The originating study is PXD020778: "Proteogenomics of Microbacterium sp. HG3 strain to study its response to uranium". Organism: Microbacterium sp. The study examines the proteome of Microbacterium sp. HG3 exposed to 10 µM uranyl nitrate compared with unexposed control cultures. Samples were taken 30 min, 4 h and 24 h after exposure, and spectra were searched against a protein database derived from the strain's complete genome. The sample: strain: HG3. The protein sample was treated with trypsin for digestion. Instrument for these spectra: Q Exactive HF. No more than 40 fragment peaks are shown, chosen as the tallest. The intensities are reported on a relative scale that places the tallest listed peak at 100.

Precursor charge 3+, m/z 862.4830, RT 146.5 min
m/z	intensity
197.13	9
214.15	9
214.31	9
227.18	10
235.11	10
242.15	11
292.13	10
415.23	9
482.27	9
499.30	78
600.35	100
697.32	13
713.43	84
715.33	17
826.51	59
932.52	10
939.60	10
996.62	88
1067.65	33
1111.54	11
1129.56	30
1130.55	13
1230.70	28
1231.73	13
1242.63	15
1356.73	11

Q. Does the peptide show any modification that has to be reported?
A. No, there is none to report.

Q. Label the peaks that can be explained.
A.
a2 214.15
internal-LL 227.18
internal-YA 235.11
b2 242.15
internal-YAG 292.13
internal-PFIG 415.23
y5-17 482.27
y5 499.30
y6 600.35
b7-18 697.32
y7 713.43
b7 715.33
y8 826.51
y9 939.60
y10 996.62
y11 1067.65
b11-18 1111.54
b11 1129.56
y12 1230.70
b12 1242.63

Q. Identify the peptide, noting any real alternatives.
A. QLDAEGTPFIGLLYAGLILTPAGVR
Match confidence: 99%